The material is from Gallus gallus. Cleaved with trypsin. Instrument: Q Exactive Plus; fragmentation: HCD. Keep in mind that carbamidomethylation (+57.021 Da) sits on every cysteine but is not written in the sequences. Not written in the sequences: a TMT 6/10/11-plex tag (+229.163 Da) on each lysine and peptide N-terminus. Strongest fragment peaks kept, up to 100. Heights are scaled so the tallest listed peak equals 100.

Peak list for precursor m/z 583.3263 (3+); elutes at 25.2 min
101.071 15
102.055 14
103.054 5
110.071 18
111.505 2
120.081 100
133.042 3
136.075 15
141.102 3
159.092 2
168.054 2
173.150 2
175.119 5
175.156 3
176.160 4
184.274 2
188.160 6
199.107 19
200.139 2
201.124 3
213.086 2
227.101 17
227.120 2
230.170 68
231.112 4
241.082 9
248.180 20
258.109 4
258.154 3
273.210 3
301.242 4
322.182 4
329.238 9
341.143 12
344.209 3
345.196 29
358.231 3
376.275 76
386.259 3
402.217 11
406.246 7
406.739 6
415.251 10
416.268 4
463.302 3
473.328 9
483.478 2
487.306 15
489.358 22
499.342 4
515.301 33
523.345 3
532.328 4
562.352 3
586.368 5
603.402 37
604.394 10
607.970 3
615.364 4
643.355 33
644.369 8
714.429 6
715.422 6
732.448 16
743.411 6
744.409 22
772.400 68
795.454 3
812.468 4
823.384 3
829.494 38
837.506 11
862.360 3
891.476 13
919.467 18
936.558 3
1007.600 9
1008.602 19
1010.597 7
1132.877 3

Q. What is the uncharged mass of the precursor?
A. M = (m/z − 1.00728) × 3 = 1746.957 Da.

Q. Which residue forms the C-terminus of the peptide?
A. K (lysine).

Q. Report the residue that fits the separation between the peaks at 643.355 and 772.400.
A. A difference of 129.045 is observed; it matches glutamate (E), residue mass 129.043.

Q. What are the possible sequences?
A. VDAQEENFLPK
Est. probability: 0.95

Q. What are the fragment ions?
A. Q immonium = 101.07 | E immonium = 102.06 | F immonium = 120.08 | cleaved tag = 230.17 | a1 = 301.24 | b1 = 329.24 | y1 = 376.28 | a2 = 416.27 | y2 = 473.33 | a3 = 487.31 | b3 = 515.30 | a4 = 615.36 | b4 = 643.36 | a5 = 744.41 | b5 = 772.40

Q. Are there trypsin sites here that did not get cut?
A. No site was missed.

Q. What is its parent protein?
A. Sulfatase 2 (SULF2, A0A8V0ZYN4), residues 428 to 438.

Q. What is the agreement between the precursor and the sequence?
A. Using the theoretical m/z of 583.3259, one obtains an error of +0.7 ppm.